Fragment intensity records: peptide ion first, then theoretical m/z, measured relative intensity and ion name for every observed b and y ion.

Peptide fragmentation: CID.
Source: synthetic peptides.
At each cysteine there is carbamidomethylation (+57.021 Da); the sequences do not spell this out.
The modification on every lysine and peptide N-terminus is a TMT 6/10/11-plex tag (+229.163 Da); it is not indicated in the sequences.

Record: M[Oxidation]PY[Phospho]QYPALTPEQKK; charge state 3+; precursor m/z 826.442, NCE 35
376.276 [7] [y1]
377.206 [25] [b1]
431.300 [9] [y3++]
544.347 [45] [y5++]
594.871 [19] [y6++]
651.413 [10] [y7++]
686.932 [2] [y8++]
717.288 [2] [b3]
733.534 [4] [y2]
735.458 [25] [y9++]
816.990 [14] [y10++]
845.347 [6] [b4]
861.592 [4] [y3]
881.019 [2] [y11++]
990.635 [4] [y4]
1002.534 [39] [y12++]
1008.410 [14] [b5]
1051.525 [100] [b13++]
1087.688 [35] [y5]
1105.463 [2] [b6]
1176.500 [4] [b7]
1188.735 [10] [y6]
1289.584 [4] [b8]
1301.819 [2] [y7]
1372.856 [5] [y8]
1469.909 [6] [y9]

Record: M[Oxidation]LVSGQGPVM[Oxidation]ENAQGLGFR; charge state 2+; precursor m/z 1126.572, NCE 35
589.358 [50] [b3]
861.470 [50] [b6]
862.453 [50] [y8]
1391.674 [100] [y13]
1576.754 [50] [y15]
1663.786 [100] [y16]

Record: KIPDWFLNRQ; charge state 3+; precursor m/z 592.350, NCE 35
294.218 [12] [b1++]
350.760 [18] [b2++]
399.286 [1] [b3++]
417.220 [1] [y3]
456.800 [100] [b4++]
530.305 [4] [y4]
538.270 [3] [y8++]
549.839 [63] [b5++]
623.373 [17] [b6++]
677.373 [3] [y5]
679.915 [14] [b7++]
700.512 [3] [b2]
736.937 [11] [b8++]
814.987 [1] [b9++]
863.452 [49] [y6]
1075.532 [10] [y8]

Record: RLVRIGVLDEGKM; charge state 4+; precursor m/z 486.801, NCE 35
150.058 [2] [y1]
341.904 [1] [b7+++]
377.766 [2] [b4++]
379.599 [4] [b8+++]
386.271 [1] [b1]
417.941 [100] [b9+++]
449.594 [44] [y10+++]
461.249 [29] [y6++]
507.316 [7] [y2]
512.353 [3] [b7++]
564.338 [15] [y3]
568.895 [6] [b8++]
595.836 [4] [y9++]
599.049 [93] [b12+++]
626.409 [20] [b9++]
690.930 [5] [b10++]
693.380 [10] [y4]
719.441 [3] [b11++]
808.407 [2] [y5]

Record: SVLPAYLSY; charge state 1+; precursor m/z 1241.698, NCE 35
416.271 [26] [b2]
529.355 [87] [b3]
626.407 [6] [b4]
697.445 [39] [b5]
713.350 [15] [y6]
826.435 [9] [y7]
860.508 [82] [b6]
973.592 [100] [b7]
1060.624 [63] [b8]

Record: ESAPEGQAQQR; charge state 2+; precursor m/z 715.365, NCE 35
303.178 [5] [y2]
359.213 [30] [b1]
431.236 [4] [y3]
446.245 [52] [b2]
502.273 [9] [y4]
517.282 [77] [b3]
614.335 [6] [b4]
630.332 [3] [y5]
687.353 [67] [y6]
743.377 [60] [b5]
800.399 [8] [b6]
816.396 [2] [y7]
913.449 [100] [y8]
928.457 [26] [b7]
984.486 [21] [y9]
999.494 [21] [b8]
1071.518 [49] [y10]
1127.553 [14] [b9]
1255.612 [13] [b10]

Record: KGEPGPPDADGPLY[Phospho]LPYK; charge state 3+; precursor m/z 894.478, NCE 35
376.276 [30] [y1]
387.250 [7] [b3++]
435.776 [2] [b4++]
464.287 [8] [b5++]
512.813 [3] [b6++]
539.339 [3] [y2]
553.298 [3] [y6++]
561.340 [3] [b7++]
587.428 [7] [b1]
601.825 [4] [y7++]
618.853 [33] [b8++]
630.336 [3] [y8++]
636.392 [40] [y3]
644.450 [5] [b2]
654.372 [9] [b9++]
687.849 [4] [y9++]
711.885 [100] [b10++]
723.368 [6] [y10++]
740.396 [15] [b11++]
749.476 [17] [y4]
773.492 [24] [b3]
788.922 [9] [b12++]
829.407 [7] [y12++]
845.464 [41] [b13++]
870.545 [10] [b4]
877.934 [42] [y13++]
906.445 [2] [y14++]
927.566 [7] [b5]
954.971 [13] [y15++]
966.979 [22] [b14++]
992.506 [7] [y5]
1019.492 [1] [y16++]
1023.521 [27] [b15++]
1024.619 [2] [b6]
1048.003 [6] [y17++]
1072.047 [1] [b16++]
1105.590 [4] [y6]
1121.672 [2] [b7]
1153.579 [5] [b17++]
1202.642 [12] [y7]
1236.699 [3] [b8]
1259.664 [30] [y8]
1307.736 [2] [b9]
1374.691 [3] [y9]
1422.763 [8] [b10]
1445.728 [9] [y10]
1479.784 [3] [b11]
1908.935 [1] [y15]